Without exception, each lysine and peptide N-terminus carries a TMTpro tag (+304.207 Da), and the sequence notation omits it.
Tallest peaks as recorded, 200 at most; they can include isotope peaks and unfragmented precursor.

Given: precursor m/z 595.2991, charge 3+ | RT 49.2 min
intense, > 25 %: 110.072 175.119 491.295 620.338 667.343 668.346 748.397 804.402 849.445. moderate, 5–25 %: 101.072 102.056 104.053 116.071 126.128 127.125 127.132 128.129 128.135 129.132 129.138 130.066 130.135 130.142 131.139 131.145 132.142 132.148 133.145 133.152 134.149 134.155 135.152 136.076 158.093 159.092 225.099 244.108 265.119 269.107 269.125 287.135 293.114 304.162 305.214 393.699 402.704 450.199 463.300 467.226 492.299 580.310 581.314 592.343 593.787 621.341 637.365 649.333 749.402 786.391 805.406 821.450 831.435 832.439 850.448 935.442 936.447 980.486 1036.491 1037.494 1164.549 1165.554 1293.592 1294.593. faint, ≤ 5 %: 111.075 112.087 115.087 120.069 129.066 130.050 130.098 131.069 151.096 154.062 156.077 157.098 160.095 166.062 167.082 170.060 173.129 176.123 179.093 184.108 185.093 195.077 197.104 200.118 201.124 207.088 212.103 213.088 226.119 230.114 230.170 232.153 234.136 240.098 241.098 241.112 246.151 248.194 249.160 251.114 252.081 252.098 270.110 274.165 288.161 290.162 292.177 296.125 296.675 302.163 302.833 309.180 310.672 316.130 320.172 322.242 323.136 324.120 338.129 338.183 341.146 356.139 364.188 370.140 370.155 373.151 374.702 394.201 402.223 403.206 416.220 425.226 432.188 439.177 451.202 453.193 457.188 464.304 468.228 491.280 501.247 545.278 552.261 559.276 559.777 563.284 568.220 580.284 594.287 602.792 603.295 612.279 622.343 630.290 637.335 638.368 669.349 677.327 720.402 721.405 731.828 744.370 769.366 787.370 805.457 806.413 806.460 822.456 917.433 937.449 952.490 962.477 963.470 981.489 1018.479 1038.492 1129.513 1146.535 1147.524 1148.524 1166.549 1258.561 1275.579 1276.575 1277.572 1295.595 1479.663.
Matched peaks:
- H immonium, 110.072
- y5, 667.343
- b2, 620.338
- y6, 804.402
- y1, 175.119
- b3, 748.397
- b1, 491.295
- b4, 849.445
- y5 isotope, 668.346
- y4, 580.310
- reporter ion, 128.135
- reporter ion, 128.129
- reporter ion, 129.138
- y6 isotope, 805.406
- reporter ion, 126.128
- y7, 935.442
- W immonium, 159.092
- y3, 467.226
- reporter ion, 130.142
- M immonium, 104.053
- reporter ion, 127.125
- reporter ion, 127.132
- reporter ion, 129.132
- b4-H2O, 831.435
- reporter ion, 130.135
- int. HS, 225.099
- reporter ion, 133.145
- Q immonium, 101.072
- y8, 1036.491
- reporter ion, 135.152
- reporter ion, 134.149
- reporter ion, 134.155
- a1, 463.300
- y6++, 402.704
- reporter ion, 131.139
- Y immonium, 136.076
- y3-NH3, 450.199
- reporter ion, 132.148
- b2 isotope, 621.341
- reporter ion, 133.152
- y7 isotope, 936.447
- reporter ion, 131.145
- y10, 1293.592
- a2, 592.343
- reporter ion, 132.142
- b3 isotope, 749.402
- int. YE, 293.114
- b5, 980.486
- y6-H2O++, 393.699
- y8 isotope, 1037.494
- intact tag, 305.214
- b4 isotope, 850.448
- y9, 1164.549
- a4, 821.450
- int. MH, 269.107
- y10 isotope, 1294.593
- b1 isotope, 492.299
- E immonium, 102.056
- y1-NH3, 158.093
- y6-H2O, 786.391
- y4 isotope, 581.314
- y2, 304.162
- y2-NH3, 287.135
- int. YE-CO, 265.119
- y9 isotope, 1165.554
- y5-H2O, 649.333
- b4-H2O isotope, 832.439
- a3, 720.402
- R-NH3 immonium, 112.087
- int. QT-H2O, 212.103
- H immonium isotope, 111.075
- int. SI-CO, 173.129
- b5 isotope, 981.489
- int. HSI, 338.183
- b7++, 602.792
- y6-NH3, 787.370
- b6++, 559.276
- y9-NH3, 1147.524
- int. SI, 201.124
- y6 2nd isotope, 806.413
- a5, 952.490
- y5 2nd isotope, 669.349
- y3 isotope, 468.228
- y6++ isotope, 403.206
- b5-H2O, 962.477
- int. MHS, 356.139
- int. HS-H2O, 207.088
- y7 2nd isotope, 937.449
- a4 isotope, 822.456
- y10-NH3, 1276.575
- int. MH-CO, 241.112
- int. SIY, 364.188
- y8-H2O, 1018.479
- y1 isotope, 176.123
- y3-NH3 isotope, 451.202
- y10-H2O, 1275.579
- y6-H2O++ isotope, 394.201
- int. TMH, 370.155
- y9-H2O, 1146.535
- int. HSIY, 501.247
- int. MHS-H2O, 338.129
- int. HSI-H2O, 320.172
- a1 isotope, 464.304
- y9-NH3 isotope, 1148.524
- b6++ isotope, 559.777
- a3 isotope, 721.405
- int. QT, 230.114
- int. MH isotope, 270.110
- int. TMHS, 457.188
- b2 2nd isotope, 622.343
- y7-H2O, 917.433
- W immonium isotope, 160.095
- y10-NH3 isotope, 1277.572
- y10 2nd isotope, 1295.595
- b7++ isotope, 603.295
- int. HS-CO, 197.104
- y4-NH3, 563.284
- y8 2nd isotope, 1038.492
- y9 2nd isotope, 1166.549
Candidate: WEQTMHSIYER (near certain, 99%)
Modifications: only the fixed ones; Chemical formula: C73[13C]7H119N19[15N]2O23S; Intensity explained: 87%; Bonds covered: 10 of 10; Protein match: Malonyl-CoA-acyl carrier protein transacylase, mitochondrial (Mcat, Q8R3F5)

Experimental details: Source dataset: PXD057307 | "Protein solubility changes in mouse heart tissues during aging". Sample organism: Mus musculus. Sample details: material: heart tissue; fraction: 40. Proteins were digested with trypsin. Instrument: Q Exactive HF, HCD.